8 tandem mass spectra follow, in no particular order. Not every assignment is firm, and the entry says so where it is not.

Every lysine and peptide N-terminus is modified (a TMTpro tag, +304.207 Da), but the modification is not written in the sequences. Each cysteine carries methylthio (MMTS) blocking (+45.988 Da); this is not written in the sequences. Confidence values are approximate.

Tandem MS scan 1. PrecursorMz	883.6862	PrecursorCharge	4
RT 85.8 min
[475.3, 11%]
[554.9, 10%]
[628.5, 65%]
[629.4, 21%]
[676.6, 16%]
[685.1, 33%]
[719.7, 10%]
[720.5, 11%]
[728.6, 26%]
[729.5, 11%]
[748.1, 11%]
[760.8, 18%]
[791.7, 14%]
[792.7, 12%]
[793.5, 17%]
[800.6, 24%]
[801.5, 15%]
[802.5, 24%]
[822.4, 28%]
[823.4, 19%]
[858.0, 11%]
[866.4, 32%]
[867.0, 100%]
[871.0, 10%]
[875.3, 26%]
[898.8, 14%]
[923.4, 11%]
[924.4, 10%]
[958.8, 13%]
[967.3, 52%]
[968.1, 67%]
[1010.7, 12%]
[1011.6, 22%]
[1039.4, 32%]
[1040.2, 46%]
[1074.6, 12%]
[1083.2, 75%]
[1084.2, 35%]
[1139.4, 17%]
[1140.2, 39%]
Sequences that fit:
1. VASSSSGNNFLSGSPASPMGDILQTPQFQM[Oxidation]R	85%
What each peak is:
b10²⁺ 628.5
y17²⁺ 967.3
y19²⁺ 1039.4
y6 822.4
y21²⁺ 1139.4
y18²⁺ 1010.7
y7 923.4
b2 475.3

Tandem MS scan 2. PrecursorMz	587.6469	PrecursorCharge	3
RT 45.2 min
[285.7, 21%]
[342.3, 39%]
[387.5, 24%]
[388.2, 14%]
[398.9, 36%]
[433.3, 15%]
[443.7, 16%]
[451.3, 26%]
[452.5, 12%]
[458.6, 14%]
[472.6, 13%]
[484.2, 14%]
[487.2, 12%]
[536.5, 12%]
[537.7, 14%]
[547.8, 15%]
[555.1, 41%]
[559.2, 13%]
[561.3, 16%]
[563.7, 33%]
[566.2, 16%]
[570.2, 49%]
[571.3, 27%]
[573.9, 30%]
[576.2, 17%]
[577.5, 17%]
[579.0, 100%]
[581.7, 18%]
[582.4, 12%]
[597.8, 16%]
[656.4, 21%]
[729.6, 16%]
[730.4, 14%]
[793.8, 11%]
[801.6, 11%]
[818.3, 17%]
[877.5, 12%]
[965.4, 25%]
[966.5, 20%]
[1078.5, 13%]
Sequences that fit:
1. QHLLFQQEEER	99%
What each peak is:
b2 570.2
b3²⁺ 342.3
b4²⁺ 398.9
y7 965.4
b2²⁺ 285.7
precursor-H2O³⁺ 581.7
y6 818.3
y10³⁺ 443.7
b9²⁺ 729.6
b1 or y3 433.3
b5²⁺ 472.6
y8 1078.5
b6²⁺ 536.5
b10²⁺ 793.8

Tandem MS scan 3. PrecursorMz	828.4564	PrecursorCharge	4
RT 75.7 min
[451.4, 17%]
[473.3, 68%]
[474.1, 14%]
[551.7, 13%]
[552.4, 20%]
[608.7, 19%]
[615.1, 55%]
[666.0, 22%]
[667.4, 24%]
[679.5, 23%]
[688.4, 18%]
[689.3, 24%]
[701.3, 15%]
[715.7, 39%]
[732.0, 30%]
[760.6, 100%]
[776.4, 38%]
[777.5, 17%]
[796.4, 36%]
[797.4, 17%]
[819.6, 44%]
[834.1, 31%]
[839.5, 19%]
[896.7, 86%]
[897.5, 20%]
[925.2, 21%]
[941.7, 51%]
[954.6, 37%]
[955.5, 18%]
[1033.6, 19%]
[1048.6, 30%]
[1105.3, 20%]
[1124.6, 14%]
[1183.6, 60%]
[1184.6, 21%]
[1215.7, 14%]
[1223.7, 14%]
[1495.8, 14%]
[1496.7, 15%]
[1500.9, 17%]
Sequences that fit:
1. LGDVSPTQIDVSQFGSFKEDTK	99%
What each peak is:
y8²⁺ 760.6
b14²⁺ 896.7
y5²⁺ 615.1
y11²⁺ 941.7
b11²⁺ 715.7
b5 776.4
y4 796.4
y9²⁺ 834.1
y13²⁺ 1048.6
y7²⁺ 732.0
y3 667.4
b4 689.3
b10²⁺ 666.0
b15²⁺ 925.2
y2 552.4
y14²⁺ 1105.3
y6²⁺ 688.4
y1 451.4
b5 13C 777.5
y4 13C 797.4
b9 1215.7

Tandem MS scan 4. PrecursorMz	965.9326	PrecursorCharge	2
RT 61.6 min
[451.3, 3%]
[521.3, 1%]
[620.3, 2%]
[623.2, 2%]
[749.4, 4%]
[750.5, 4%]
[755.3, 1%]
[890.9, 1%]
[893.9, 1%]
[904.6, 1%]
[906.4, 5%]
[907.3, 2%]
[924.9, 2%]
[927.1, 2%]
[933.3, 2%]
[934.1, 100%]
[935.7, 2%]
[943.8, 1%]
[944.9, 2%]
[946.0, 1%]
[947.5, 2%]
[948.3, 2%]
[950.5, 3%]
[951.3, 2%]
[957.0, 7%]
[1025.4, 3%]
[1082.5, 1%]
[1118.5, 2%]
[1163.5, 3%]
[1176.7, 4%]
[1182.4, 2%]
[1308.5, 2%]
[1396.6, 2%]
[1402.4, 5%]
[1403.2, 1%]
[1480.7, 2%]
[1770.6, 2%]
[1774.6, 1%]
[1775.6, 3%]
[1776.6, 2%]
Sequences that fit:
1. SEVEM[Oxidation]EGPEECLGR	90%
What each peak is:
precursor-H2O²⁺ 957.0
y8 906.4
b4 749.4
b6 1025.4
y10 1182.4
b3 620.3
y8 13C 907.3
y5 623.2
b7 1082.5

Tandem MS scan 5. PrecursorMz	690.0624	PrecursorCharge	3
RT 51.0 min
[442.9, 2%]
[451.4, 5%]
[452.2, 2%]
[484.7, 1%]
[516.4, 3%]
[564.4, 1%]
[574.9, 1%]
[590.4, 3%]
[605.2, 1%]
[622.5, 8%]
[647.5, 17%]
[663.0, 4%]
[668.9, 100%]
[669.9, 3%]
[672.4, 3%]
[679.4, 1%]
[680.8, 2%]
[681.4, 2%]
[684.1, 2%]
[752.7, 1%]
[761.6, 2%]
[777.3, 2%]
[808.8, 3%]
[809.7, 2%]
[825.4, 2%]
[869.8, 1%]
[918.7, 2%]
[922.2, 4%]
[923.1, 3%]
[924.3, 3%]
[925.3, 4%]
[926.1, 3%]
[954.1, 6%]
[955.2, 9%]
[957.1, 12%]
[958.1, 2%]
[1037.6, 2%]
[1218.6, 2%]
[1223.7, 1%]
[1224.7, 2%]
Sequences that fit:
1. FKM[Oxidation]PDM[Oxidation]NIK	90%
What each peak is:
b5²⁺ 622.5
y1 451.4
y8²⁺ 808.8
b3²⁺ 516.4
y4 825.4
precursor-H2O³⁺ 684.1
y6 1037.6

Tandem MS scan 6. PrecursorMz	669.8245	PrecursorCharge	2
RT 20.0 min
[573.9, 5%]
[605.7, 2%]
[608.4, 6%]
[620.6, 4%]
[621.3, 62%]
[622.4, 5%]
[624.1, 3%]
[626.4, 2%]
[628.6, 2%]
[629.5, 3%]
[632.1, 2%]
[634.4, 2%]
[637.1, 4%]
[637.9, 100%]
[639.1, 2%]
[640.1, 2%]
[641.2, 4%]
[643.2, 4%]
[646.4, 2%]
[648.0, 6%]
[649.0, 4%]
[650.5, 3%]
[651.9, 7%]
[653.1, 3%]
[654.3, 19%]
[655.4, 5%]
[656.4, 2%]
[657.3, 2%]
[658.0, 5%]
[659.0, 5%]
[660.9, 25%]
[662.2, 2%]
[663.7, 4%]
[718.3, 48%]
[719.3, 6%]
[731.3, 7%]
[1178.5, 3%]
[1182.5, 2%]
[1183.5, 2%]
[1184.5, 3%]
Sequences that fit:
1. SNDPM[Oxidation]NQGR	60%
What each peak is:
y5 or b3 621.3
y6 718.3
precursor-H2O²⁺ 660.9
y6 13C 719.3

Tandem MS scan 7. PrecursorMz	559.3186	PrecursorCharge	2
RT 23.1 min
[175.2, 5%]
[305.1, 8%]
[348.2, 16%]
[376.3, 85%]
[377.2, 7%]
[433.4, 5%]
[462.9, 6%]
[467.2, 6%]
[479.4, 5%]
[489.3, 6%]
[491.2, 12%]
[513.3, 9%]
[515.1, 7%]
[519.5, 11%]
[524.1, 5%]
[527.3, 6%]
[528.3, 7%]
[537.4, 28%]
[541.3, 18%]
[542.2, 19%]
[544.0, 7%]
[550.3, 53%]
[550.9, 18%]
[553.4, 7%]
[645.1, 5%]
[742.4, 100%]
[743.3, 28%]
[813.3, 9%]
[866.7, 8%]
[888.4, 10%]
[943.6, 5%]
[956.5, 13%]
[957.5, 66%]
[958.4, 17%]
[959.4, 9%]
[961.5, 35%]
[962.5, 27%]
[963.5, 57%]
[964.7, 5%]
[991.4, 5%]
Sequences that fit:
1. APPGGGTTR	99%
What each peak is:
y8 742.4
b1 376.3
precursor-H2O²⁺ 550.3
y8 13C 743.3
a3 542.2
a1 348.2
y5 491.2
b8 943.6
y7 645.1
y1 175.2

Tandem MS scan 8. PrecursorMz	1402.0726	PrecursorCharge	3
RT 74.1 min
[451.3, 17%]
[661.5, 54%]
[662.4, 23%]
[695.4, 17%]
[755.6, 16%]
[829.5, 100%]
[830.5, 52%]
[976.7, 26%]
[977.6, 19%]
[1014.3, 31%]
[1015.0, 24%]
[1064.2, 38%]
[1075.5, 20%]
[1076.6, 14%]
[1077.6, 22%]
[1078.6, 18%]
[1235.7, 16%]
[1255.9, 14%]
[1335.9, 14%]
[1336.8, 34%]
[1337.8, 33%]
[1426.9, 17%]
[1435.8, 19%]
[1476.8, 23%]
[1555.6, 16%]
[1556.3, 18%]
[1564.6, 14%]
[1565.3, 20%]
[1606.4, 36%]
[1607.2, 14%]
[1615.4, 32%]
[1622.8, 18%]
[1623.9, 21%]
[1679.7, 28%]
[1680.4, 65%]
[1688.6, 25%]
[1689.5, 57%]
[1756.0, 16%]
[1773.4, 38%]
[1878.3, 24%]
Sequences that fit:
1. FQDHQDHALLLSTTDVPASESATVTSATFPAPIK	90%
What each peak is:
y5 829.5
y3 661.5
y5 13C 830.5
y10 1336.8
y10 13C 1337.8
b15²⁺ 1014.3
b29-H2O²⁺ or b29-NH3²⁺ 1679.7
y6 976.7
b29²⁺ 1688.6
y3 13C 662.4
y7 1077.6
y28²⁺ 1565.3
b6 1075.5
y6 13C 977.6
y11 1435.8
b11 or y29²⁺ 1622.8
y7 13C 1078.6
b3 695.4
y1 451.3
b10²⁺ 755.6
y9 1235.7
b20²⁺ 1255.9
b6 13C 1076.6
b27²⁺ 1564.6

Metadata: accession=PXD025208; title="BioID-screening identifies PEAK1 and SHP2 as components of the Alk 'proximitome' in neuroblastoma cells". The biological source of the sample is Homo sapiens. The study used BioID proximity labelling to identify proteins near the receptor tyrosine kinase ALK in neuroblastoma cells. Cells expressing inducible ALK-BirA* fusions were stimulated with ALKAL ligands with or without the ALK inhibitor lorlatinib. Biotinylated proteins were pulled down and quantified by TMT multiplexing. Sample details: strain: neuroblastoma cell line expressing inducible ALK-BirA*; material: cells; extract: streptavidin pull-down of biotinylated proteins. The proteins underwent trypsin digestion. MS2 spectra: CID, acquired on Orbitrap Fusion Lumos. Fragment tolerance: 0.5 m/z.